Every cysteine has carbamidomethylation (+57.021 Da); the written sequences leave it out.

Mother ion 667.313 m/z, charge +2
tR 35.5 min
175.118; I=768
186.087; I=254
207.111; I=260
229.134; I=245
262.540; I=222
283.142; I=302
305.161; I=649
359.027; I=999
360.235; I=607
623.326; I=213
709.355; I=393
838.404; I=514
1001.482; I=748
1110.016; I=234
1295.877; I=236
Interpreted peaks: 175.118 [y1] | 186.087 [b3] | 360.235 [y3] | 709.355 [y6] | 838.404 [y7]
Likeliest peptide: GAGFYEYADGKR
Certainty: secure
Mods: none | Molecular formula: C60H84N16O19 | Bonds covered: 5 of 11 | Measured neutral mass: 1332.611 Da | Residues whose order the peaks leave open: G1-G3, F4-Y5, Y7-D9, G10-K11

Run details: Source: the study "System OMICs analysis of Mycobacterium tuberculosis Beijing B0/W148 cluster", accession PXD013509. The sample was prepared from Mycobacterium tuberculosis. Recorded for this sample: material: cells; medium: Middlebrook 7H9 with OADC; extract: whole-cell lysate, in-gel trypsin digest. The proteins had been digested by trypsin. Measurements were performed with Q Exactive as the instrument.